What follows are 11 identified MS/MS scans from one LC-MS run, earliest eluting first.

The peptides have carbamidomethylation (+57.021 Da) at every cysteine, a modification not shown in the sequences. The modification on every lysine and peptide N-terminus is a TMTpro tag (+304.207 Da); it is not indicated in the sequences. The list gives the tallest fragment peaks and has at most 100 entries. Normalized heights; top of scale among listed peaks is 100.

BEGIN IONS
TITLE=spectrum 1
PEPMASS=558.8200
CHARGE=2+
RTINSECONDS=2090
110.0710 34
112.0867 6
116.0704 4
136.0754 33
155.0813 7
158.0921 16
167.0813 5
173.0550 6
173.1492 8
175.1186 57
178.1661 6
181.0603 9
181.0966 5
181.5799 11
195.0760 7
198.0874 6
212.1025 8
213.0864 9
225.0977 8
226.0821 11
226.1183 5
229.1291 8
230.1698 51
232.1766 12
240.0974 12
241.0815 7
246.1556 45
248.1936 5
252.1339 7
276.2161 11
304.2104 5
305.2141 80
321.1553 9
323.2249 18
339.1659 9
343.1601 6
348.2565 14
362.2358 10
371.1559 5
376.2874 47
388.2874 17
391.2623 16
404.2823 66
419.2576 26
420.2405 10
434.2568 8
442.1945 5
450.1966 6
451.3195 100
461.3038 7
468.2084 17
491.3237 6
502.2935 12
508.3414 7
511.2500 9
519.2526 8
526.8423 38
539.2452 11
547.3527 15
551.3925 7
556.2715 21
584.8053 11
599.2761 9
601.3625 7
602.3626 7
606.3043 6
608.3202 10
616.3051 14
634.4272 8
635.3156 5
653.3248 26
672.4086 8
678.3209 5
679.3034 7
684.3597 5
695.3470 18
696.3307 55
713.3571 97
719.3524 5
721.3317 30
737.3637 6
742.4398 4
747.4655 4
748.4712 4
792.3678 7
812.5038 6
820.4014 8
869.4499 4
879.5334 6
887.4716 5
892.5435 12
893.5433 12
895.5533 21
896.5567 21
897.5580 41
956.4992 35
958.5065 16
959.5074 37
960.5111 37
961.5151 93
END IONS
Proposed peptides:
- VPPGSEAR, probability 0.98
Precursor mass error: -0.5 ppm; Protein match: Protein-S-isoprenylcysteine O-methyltransferase (Icmt, Q3U4N2)
Peaks accounted for: y1 at 175.1186 | y2 at 246.1556 | y5 at 519.2526 | y6 at 616.3051 | y7 at 713.3571 | b1 at 404.2823 | b5 at 742.4398 | y1-17 at 158.0921 | y2-17 at 229.1291 | y6-17 at 599.2761 | y7-18 at 695.3470 | y7-17 at 696.3307 | a1 at 376.2874 | internal-PPG at 252.1339 | internal-PPGS at 339.1659 | internal-PGSE at 371.1559 | internal-PGSEA at 442.1945 | internal-PPGSE at 468.2084 | internal-PPGSEA at 539.2452 | imm(R-17) at 112.0867 | whole tag at 305.2141

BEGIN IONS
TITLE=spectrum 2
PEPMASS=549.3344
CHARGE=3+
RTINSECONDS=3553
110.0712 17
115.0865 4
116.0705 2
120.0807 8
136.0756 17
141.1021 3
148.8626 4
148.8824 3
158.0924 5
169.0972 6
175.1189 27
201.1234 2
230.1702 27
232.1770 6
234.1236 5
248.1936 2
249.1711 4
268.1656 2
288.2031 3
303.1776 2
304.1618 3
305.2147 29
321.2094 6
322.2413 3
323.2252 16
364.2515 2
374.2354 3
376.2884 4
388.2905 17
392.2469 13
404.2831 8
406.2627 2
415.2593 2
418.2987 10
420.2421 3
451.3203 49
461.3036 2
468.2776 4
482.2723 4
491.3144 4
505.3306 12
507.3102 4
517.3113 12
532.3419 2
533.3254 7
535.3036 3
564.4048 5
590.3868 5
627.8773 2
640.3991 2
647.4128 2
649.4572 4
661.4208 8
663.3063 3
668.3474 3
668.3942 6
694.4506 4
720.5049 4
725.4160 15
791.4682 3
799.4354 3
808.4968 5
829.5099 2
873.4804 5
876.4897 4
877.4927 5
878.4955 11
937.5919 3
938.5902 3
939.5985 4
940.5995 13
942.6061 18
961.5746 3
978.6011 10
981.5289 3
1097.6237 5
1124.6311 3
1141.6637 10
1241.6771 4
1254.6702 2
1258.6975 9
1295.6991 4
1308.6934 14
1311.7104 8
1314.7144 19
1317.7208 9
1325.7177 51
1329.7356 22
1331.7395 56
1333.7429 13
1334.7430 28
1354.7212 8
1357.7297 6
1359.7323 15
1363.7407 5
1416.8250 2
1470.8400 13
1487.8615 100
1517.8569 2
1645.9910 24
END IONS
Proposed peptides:
- SLYGLGGSKR, probability 0.99
Precursor mass error: +0.3 ppm
Peaks accounted for: y1 at 175.1189 | y3 at 694.4506 | y5 at 808.4968 | y7 at 978.6011 | y8 at 1141.6637 | y9^2+ at 627.8773 | b1 at 392.2469 | b2 at 505.3306 | b3 at 668.3942 | b4 at 725.4160 | y1-17 at 158.0924 | y5-17 at 791.4682 | y7-17 at 961.5746 | y8-17 at 1124.6311 | a1 at 364.2515 | a3 at 640.3991 | prec at 1645.9910 | imm(Y) at 136.0756 | whole tag at 305.2147

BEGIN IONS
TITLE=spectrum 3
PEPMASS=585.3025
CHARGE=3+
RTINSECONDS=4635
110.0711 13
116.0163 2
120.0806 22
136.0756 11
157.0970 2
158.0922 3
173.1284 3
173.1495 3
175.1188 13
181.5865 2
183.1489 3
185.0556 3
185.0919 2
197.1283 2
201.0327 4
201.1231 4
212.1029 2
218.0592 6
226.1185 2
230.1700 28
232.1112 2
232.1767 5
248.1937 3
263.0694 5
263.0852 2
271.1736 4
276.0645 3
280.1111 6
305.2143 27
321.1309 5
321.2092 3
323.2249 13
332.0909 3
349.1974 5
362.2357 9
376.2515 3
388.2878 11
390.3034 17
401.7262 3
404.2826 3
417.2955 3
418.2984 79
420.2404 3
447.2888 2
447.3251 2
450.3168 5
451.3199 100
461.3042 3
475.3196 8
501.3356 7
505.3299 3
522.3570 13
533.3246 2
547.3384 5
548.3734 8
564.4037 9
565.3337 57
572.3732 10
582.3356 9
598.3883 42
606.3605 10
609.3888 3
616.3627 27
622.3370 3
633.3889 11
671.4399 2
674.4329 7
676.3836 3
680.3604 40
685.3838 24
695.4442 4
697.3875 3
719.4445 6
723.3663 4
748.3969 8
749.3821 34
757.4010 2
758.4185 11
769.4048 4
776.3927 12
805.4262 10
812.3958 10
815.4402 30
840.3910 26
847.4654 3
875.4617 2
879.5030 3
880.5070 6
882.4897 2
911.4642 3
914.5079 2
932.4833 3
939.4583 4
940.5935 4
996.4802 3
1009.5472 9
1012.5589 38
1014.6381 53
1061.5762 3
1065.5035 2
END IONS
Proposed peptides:
- IM[Oxidation]DCVGCFK, probability 0.99
Precursor mass error: -0.1 ppm; Protein match: ERO1-like protein alpha (Ero1a, Q8R180)
Peaks accounted for: y1 at 451.3199 | y2 at 598.3883 | y3 at 758.4185 | y4 at 815.4402 | y5 at 914.5079 | b1 at 418.2984 | b2 at 565.3337 | b3 at 680.3604 | b4 at 840.3910 | b5 at 939.4583 | b6 at 996.4802 | b2-64 at 501.3356 | b3-64 at 616.3627 | b4-64 at 776.3927 | b5-64 at 875.4617 | b6-64 at 932.4833 | a1 at 390.3034 | a4 at 812.3958 | a5 at 911.4642 | internal-VG at 157.0970 | internal-GC at 218.0592 | internal-M[Oxidation]D at 263.0694 | internal-DC at 276.0645 | imm(F) at 120.0806 | whole tag at 305.2143

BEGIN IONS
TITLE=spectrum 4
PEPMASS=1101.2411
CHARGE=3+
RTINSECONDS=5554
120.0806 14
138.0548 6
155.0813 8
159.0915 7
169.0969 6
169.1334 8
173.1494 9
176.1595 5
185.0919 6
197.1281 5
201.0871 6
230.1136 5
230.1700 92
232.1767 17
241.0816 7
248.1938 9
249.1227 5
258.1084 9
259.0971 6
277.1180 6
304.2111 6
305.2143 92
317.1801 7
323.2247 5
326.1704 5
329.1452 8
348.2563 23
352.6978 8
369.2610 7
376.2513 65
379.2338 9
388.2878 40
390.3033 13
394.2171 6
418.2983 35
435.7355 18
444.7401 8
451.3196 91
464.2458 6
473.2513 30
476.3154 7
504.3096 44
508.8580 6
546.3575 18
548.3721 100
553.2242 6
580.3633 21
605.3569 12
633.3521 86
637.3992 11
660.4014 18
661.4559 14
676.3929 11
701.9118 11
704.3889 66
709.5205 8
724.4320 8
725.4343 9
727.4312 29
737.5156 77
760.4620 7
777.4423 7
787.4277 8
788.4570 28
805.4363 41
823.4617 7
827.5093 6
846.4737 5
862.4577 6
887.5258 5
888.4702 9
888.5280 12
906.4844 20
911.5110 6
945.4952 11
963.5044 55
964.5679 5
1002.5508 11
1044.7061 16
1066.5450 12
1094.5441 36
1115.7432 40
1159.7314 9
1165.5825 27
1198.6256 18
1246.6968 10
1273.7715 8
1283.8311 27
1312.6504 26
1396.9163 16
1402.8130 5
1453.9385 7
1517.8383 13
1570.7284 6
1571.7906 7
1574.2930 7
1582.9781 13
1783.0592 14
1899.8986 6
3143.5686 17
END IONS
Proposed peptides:
- AQEATTGMAFEETIDENKFEK, probability 0.99
Precursor mass error: +0.3 ppm; Protein match: 17S U2 SnRNP complex component HTATSF1 (Htatsf1, Q8BGC0)
Peaks accounted for: y1 at 451.3196 | y2 at 580.3633 | y3 at 727.4312 | y4 at 1159.7314 | y5 at 1273.7715 | y6 at 1402.8130 | y6^2+ at 701.9118 | y7 at 1517.8383 | y15^2+ at 1198.6256 | b1 at 376.2513 | b2 at 504.3096 | b3 at 633.3521 | b4 at 704.3889 | b5 at 805.4363 | b6 at 906.4844 | b7 at 963.5044 | b8 at 1094.5441 | b9 at 1165.5825 | b10 at 1312.6504 | b12 at 1570.7284 | b15 at 1899.8986 | b5-18 at 787.4277 | b6-18 at 888.4702 | b7-18 at 945.4952 | a1 at 348.2563 | a2 at 476.3154 | a3 at 605.3569 | a4 at 676.3929 | a5 at 777.4423 | a8 at 1066.5450 | internal-EA at 201.0871 | internal-QE-28 at 230.1136 | internal-FE-28 at 249.1227 | internal-QE at 258.1084 | internal-FE at 277.1180 | internal-QEA at 329.1452 | internal-ENKF at 823.4617 | imm(F) at 120.0806 | whole tag at 305.2143

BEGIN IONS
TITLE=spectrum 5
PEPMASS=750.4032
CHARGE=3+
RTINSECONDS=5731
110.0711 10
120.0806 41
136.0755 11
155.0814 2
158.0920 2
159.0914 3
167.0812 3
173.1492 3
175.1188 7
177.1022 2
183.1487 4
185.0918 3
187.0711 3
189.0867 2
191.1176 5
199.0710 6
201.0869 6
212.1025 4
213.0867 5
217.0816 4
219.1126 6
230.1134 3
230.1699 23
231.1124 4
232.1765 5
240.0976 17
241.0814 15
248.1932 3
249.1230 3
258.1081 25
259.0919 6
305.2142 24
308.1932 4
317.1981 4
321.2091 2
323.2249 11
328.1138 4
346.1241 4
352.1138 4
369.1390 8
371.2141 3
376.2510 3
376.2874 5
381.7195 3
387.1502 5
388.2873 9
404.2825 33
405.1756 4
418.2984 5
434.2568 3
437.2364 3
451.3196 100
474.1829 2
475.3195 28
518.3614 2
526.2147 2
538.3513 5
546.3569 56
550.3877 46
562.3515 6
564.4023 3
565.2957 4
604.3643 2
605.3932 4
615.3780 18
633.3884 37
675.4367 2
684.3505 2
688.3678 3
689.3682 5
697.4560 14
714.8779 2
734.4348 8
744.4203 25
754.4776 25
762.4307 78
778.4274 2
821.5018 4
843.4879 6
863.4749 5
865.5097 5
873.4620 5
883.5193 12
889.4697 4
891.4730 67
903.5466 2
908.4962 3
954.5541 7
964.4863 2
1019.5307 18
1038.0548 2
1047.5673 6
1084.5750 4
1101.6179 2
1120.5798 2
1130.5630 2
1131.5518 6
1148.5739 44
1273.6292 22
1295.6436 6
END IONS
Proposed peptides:
- VAASEEQEFAEGFVK, probability 0.99
Precursor mass error: +0.2 ppm; Protein match: Transcription factor JunD (Jund, P15066)
Peaks accounted for: y1 at 451.3196 | y2 at 550.3877 | y3 at 697.4560 | y4 at 754.4776 | y5 at 883.5193 | y6 at 954.5541 | y7 at 1101.6179 | b1 at 404.2825 | b2 at 475.3195 | b3 at 546.3569 | b4 at 633.3884 | b5 at 762.4307 | b6 at 891.4730 | b7 at 1019.5307 | b8 at 1148.5739 | b9 at 1295.6436 | y5-18 at 865.5097 | b4-18 at 615.3780 | b5-18 at 744.4203 | b6-18 at 873.4620 | b8-18 at 1130.5630 | b8-17 at 1131.5518 | a1 at 376.2874 | a3 at 518.3614 | a4 at 605.3932 | a5 at 734.4348 | a6 at 863.4749 | a8 at 1120.5798 | internal-EG at 187.0711 | internal-SE-28 at 189.0867 | internal-FA-28 at 191.1176 | internal-SE-18 at 199.0710 | internal-AE at 201.0869 | internal-AAS-18 at 212.1025 | internal-SE at 217.0816 | internal-FA at 219.1126 | internal-AAS at 230.1134 | internal-EQ-18 at 240.0976 | internal-EE-18 at 241.0814 | internal-EQ at 258.1081 | internal-EE at 259.0919 | internal-SEE-18 at 328.1138 | internal-SEE at 346.1241 | internal-EEQ-18 at 369.1390 | internal-EEQ at 387.1502 | internal-QEF at 405.1756 | internal-SEEQ at 474.1829 | imm(F) at 120.0806 | whole tag at 305.2142

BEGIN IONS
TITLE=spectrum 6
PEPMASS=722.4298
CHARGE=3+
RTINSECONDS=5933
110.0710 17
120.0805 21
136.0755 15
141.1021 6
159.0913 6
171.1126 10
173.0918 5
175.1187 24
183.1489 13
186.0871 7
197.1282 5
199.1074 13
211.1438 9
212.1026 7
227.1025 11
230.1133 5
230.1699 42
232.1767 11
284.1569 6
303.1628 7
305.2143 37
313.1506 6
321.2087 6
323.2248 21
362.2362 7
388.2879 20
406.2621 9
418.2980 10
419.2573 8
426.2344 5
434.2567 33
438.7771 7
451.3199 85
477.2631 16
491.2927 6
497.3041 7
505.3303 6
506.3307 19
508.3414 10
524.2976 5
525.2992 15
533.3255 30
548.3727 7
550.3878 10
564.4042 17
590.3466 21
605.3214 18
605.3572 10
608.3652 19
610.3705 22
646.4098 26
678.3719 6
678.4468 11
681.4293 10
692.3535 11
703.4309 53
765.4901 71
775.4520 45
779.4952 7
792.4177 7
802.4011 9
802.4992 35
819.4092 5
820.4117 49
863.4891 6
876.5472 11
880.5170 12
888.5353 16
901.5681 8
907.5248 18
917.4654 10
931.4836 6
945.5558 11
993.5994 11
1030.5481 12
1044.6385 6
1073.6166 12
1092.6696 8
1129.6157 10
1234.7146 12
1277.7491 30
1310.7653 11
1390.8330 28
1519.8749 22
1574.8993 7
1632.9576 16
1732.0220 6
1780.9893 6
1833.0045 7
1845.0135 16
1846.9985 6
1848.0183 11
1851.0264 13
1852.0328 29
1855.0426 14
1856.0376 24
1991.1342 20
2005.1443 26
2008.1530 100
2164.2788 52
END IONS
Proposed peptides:
- EVLELGQVLDTGKR, probability 0.99
Precursor mass error: -1.7 ppm; Protein match: Protein canopy homolog 4 (Cnpy4, Q8BQ47)
Peaks accounted for: y1 at 175.1187 | y4 at 765.4901 | y5 at 880.5170 | y6 at 993.5994 | y6^2+ at 497.3041 | y7 at 1092.6696 | y9 at 1277.7491 | y10 at 1390.8330 | y11 at 1519.8749 | y12 at 1632.9576 | y13 at 1732.0220 | b1 at 434.2567 | b2 at 533.3255 | b3 at 646.4098 | b4 at 775.4520 | b5 at 888.5353 | b6 at 945.5558 | b7 at 1073.6166 | y5-17 at 863.4891 | a1 at 406.2621 | a2 at 505.3303 | whole tag at 305.2143

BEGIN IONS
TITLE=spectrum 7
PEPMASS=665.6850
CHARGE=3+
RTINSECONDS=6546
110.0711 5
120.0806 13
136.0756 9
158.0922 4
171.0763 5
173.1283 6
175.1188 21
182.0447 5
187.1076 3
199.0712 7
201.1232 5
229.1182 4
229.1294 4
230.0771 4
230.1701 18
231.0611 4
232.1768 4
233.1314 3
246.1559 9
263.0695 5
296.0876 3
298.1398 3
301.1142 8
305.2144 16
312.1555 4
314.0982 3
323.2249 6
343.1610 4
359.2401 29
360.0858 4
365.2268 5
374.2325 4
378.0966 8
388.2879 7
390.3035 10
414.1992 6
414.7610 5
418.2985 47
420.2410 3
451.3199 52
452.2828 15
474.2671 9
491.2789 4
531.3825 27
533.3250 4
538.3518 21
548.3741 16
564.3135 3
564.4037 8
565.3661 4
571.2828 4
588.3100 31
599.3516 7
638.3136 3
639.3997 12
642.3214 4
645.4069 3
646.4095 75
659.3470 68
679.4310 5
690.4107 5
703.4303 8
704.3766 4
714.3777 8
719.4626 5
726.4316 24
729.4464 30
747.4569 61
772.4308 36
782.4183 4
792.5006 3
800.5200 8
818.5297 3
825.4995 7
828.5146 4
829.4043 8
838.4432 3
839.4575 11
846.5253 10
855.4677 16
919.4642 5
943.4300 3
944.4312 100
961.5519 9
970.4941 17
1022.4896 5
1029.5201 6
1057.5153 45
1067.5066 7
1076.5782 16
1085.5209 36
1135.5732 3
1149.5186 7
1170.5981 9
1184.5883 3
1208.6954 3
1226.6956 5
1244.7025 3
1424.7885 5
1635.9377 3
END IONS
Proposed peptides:
- LLDTVDDM[Oxidation]LANDIAR, probability 0.99
Precursor mass error: +0.8 ppm; Protein match: EH domain-containing protein 1 (Ehd1, Q9WVK4)
Peaks accounted for: y1 at 175.1188 | y2 at 246.1559 | y3 at 359.2401 | y4 at 474.2671 | y5 at 588.3100 | y6 at 659.3470 | y7 at 772.4308 | y8 at 919.4642 | y10 at 1149.5186 | b1 at 418.2985 | b2 at 531.3825 | b3 at 646.4095 | b4 at 747.4569 | b5 at 846.5253 | b6 at 961.5519 | b7 at 1076.5782 | y1-17 at 158.0922 | y2-17 at 229.1294 | y5-17 at 571.2828 | y6-17 at 642.3214 | y8-64 at 855.4677 | y9-64 at 970.4941 | y10-64 at 1085.5209 | y11-64 at 1184.5883 | b4-18 at 729.4464 | b5-18 at 828.5146 | a1 at 390.3035 | a4 at 719.4626 | a5 at 818.5297 | internal-TV-28 at 173.1283 | internal-TV at 201.1232 | internal-LD at 229.1182 | internal-ND at 230.0771 | internal-DD at 231.0611 | internal-DM[Oxidation] at 263.0695 | internal-AND at 301.1142 | internal-NDI at 343.1610 | internal-DDM[Oxidation] at 378.0966 | internal-LAND at 414.1992 | whole tag at 305.2144

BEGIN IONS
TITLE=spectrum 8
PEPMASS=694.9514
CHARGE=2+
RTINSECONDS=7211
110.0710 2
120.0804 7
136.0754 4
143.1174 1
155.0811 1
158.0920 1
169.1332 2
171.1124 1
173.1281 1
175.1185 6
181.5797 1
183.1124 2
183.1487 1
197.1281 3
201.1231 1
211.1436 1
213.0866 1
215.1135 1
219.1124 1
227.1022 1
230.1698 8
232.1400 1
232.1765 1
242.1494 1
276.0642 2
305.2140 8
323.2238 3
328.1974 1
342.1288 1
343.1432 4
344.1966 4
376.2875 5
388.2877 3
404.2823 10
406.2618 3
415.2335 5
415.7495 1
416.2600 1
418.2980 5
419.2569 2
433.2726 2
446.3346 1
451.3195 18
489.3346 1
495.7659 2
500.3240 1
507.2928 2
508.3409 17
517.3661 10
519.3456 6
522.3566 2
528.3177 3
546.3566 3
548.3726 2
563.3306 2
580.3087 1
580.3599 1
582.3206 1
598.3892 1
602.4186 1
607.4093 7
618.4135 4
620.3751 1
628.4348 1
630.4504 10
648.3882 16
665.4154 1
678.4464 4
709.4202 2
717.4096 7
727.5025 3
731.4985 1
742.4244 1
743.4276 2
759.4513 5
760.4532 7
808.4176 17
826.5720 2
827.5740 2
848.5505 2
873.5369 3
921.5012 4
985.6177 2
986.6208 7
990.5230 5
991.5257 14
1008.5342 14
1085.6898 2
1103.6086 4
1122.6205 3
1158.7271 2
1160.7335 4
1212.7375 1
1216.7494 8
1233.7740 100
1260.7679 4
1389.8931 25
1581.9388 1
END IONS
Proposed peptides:
- VLIPVFALGR, probability 0.90
Precursor mass error: +0.5 ppm; Protein match: Integrator complex subunit 11 (Ints11, Q9CWS4)
Peaks accounted for: y1 at 175.1185 | y2 at 232.1400 | y4 at 416.2600 | y5 at 563.3306 | y7 at 759.4513 | y9 at 985.6177 | b1 at 404.2823 | b2 at 517.3661 | b3 at 630.4504 | b4 at 727.5025 | b5 at 826.5720 | y1-17 at 158.0920 | y2-17 at 215.1135 | y3-17 at 328.1974 | y7-17 at 742.4244 | a1 at 376.2875 | imm(F) at 120.0804 | whole tag at 305.2140
Likely co-fragmented peptide: TIECISLIGLAVGK [z=3] - y1 at 451.3195 | y2 at 508.3409 | b2 at 519.3456 | y3 at 607.4093 | b3 at 648.3882 | y4 at 678.4464 | b4 at 808.4176 | y6 at 848.5505 | b5 at 921.5012 | b6 at 1008.5342

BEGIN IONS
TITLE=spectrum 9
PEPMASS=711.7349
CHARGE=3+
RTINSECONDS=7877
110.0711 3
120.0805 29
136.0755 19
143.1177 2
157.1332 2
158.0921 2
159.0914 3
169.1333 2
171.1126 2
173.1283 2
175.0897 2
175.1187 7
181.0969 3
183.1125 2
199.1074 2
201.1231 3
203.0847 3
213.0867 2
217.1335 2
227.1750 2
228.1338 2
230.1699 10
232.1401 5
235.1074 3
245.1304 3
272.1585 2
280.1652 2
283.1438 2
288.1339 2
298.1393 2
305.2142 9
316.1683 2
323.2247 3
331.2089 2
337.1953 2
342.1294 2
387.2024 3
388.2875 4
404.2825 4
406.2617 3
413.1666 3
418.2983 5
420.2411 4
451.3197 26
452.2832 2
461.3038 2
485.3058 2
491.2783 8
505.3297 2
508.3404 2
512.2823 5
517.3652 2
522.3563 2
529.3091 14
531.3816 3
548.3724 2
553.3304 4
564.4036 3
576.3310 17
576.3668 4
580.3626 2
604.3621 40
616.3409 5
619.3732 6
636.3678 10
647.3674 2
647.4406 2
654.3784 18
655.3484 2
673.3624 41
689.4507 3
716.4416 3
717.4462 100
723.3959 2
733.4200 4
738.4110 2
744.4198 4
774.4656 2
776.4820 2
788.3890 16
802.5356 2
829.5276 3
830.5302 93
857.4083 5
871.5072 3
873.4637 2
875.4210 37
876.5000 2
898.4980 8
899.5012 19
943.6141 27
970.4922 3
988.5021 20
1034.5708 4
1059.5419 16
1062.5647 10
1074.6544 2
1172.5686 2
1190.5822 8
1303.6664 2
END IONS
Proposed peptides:
- DALLLLMALSDGSPTVGR, probability 0.99
Precursor mass error: -0.3 ppm; Protein match: FHF complex subunit HOOK-interacting protein 1B (Fhip1b, Q3U2I3)
Peaks accounted for: y1 at 175.1187 | y2 at 232.1401 | y3 at 331.2089 | y5 at 529.3091 | y6 at 616.3409 | y7 at 673.3624 | y8 at 788.3890 | y9 at 875.4210 | y10 at 988.5021 | y11 at 1059.5419 | y12 at 1190.5822 | y13 at 1303.6664 | b1 at 420.2411 | b2 at 491.2783 | b3 at 604.3621 | b4 at 717.4462 | b5 at 830.5302 | b6 at 943.6141 | b7 at 1074.6544 | y1-17 at 158.0921 | y5-17 at 512.2823 | y7-18 at 655.3484 | y9-18 at 857.4083 | y10-18 at 970.4922 | y12-18 at 1172.5686 | a3 at 576.3668 | a4 at 689.4507 | a5 at 802.5356 | internal-PT-28 at 171.1126 | internal-LS-28 at 173.1283 | internal-MA-28 at 175.0897 | internal-PT-18 at 181.0969 | internal-LS-18 at 183.1125 | internal-PT at 199.1074 | internal-LS at 201.1231 | internal-MA at 203.0847 | internal-LL at 227.1750 | internal-LM at 245.1304 | internal-ALS at 272.1585 | internal-LMA at 316.1683 | whole tag at 305.2142

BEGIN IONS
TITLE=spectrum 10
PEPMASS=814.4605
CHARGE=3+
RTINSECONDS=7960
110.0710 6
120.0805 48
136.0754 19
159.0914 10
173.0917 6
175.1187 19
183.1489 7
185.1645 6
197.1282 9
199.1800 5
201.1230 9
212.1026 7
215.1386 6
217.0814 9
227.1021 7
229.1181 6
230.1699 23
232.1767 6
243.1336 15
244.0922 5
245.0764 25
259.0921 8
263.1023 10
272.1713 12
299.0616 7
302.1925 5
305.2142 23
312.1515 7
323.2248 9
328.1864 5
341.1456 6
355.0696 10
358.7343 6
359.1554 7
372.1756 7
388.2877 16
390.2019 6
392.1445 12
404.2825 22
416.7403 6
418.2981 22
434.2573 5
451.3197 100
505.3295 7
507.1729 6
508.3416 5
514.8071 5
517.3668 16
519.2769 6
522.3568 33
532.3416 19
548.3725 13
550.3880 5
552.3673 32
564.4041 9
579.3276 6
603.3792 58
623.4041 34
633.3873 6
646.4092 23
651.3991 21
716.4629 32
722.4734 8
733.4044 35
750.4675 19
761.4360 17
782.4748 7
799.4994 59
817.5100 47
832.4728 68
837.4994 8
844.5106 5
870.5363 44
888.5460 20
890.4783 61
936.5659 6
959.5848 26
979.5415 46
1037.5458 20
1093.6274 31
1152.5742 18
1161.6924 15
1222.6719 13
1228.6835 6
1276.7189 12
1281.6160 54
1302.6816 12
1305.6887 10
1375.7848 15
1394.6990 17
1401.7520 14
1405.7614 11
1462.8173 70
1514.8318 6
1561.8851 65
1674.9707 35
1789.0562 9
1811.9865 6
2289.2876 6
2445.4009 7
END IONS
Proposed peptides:
- EDLAVFIEELEVVEAK, probability 0.99
Precursor mass error: -0.1 ppm; Protein match: DNA topoisomerase 2-alpha (Top2a, Q01320)
Peaks accounted for: y1 at 451.3197 | y2 at 522.3568 | y3 at 651.3991 | y4 at 750.4675 | b1 at 434.2573 | b4 at 733.4044 | b5 at 832.4728 | b6 at 979.5415 | y2-17 at 505.3295 | y3-18 at 633.3873 | internal-EVV at 328.1864 | internal-IEE at 372.1756 | internal-FIE at 390.2019 | imm(F) at 120.0805 | whole tag at 305.2142

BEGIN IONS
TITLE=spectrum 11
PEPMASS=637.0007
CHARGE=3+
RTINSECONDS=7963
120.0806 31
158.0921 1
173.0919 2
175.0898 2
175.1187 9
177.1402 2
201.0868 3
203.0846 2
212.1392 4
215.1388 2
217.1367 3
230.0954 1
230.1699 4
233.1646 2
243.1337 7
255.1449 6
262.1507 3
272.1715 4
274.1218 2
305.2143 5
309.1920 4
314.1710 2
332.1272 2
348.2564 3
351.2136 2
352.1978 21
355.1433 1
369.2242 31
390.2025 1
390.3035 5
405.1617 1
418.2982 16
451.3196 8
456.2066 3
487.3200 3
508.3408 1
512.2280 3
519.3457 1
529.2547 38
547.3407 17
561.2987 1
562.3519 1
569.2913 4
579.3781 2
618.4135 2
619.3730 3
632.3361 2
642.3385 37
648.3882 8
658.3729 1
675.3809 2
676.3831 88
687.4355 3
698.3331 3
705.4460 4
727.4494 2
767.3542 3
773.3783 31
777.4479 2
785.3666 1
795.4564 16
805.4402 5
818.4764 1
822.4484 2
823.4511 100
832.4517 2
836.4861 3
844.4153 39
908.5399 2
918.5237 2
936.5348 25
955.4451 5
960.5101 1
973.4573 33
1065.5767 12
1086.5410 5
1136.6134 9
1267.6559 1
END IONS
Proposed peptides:
- IEEFLEAMLCPPR, probability 0.99
Precursor mass error: -0.4 ppm; Protein match: Chloride intracellular channel protein 1 (Clic1, Q9Z1Q5)
Peaks accounted for: y1 at 175.1187 | y2 at 272.1715 | y3 at 369.2242 | y4 at 529.2547 | y5 at 642.3385 | y6 at 773.3783 | y7 at 844.4153 | y8 at 973.4573 | y9 at 1086.5410 | b1 at 418.2982 | b2 at 547.3407 | b3 at 676.3831 | b4 at 823.4511 | b5 at 936.5348 | b6 at 1065.5767 | b7 at 1136.6134 | b8 at 1267.6559 | y1-17 at 158.0921 | y2-17 at 255.1449 | y3-18 at 351.2136 | y3-17 at 352.1978 | y4-17 at 512.2280 | y8-18 at 955.4451 | b3-18 at 658.3729 | b4-18 at 805.4402 | b5-18 at 918.5237 | a1 at 390.3035 | a2 at 519.3457 | a3 at 648.3882 | a4 at 795.4564 | a5 at 908.5399 | internal-EA-28 at 173.0919 | internal-AM-28 at 175.0898 | internal-EA at 201.0868 | internal-AM at 203.0846 | internal-LE-28 at 215.1388 | internal-LE at 243.1337 | internal-LC at 274.1218 | internal-LEA at 314.1710 | internal-EAM at 332.1272 | internal-CPP at 355.1433 | internal-EFL at 390.2025 | internal-MLC at 405.1617 | imm(F) at 120.0806 | whole tag at 305.2143

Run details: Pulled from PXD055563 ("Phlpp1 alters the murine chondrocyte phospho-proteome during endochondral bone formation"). Sample: Mus musculus. Conditions of this sample: material: chondrocytes; extract: total protein (unenriched); fraction: 08. Digestion protease: trypsin. Instrument for these spectra: Orbitrap Fusion Lumos.